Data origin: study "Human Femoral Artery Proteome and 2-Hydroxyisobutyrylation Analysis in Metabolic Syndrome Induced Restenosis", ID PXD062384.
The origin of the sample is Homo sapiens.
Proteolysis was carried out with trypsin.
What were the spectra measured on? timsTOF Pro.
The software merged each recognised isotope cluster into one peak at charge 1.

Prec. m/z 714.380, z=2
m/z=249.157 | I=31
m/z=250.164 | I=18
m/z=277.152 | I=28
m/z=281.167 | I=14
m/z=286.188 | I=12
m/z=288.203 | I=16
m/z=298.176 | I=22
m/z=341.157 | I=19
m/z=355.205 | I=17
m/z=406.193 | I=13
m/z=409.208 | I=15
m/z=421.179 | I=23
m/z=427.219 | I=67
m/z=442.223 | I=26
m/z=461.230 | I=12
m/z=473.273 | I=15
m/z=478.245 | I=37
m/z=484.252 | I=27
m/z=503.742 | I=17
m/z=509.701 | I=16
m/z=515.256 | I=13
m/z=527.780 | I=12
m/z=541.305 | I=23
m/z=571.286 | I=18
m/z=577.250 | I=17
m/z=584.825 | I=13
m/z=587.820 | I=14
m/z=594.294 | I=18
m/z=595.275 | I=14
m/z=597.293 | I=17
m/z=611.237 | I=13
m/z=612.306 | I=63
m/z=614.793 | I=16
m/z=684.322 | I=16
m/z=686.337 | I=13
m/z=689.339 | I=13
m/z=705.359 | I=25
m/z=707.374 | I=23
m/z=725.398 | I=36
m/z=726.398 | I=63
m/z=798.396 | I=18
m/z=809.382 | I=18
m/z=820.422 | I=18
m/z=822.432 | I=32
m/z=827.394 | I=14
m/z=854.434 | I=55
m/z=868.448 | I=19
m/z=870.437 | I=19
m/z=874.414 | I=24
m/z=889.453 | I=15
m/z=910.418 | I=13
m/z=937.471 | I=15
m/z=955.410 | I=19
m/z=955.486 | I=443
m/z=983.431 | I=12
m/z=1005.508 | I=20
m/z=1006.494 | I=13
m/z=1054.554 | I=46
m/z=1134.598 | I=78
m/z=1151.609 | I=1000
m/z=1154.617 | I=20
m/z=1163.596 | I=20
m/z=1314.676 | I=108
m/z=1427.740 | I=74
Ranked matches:
- IYPVTEIQEAHK (very high)
Modified residues: none
Explained intensity: 72%
Organism: Homo sapiens
Matched peaks: a2 (249.16), b2 (277.15), internal-PVT (298.18), y3 (355.21), internal-PVTE (427.22), b4 (473.27), y8++ (478.25), y4 (484.25), y9++ (527.78), y5-H2O (594.29), y5-NH3 (595.28), y5 (612.31), y6-H2O (707.37), y6 (725.40), y7 (854.43), y8-H2O (937.47), y8 (955.49), y9 (1054.55), y10-NH3 (1134.60), y10 (1151.61), y11 (1314.68)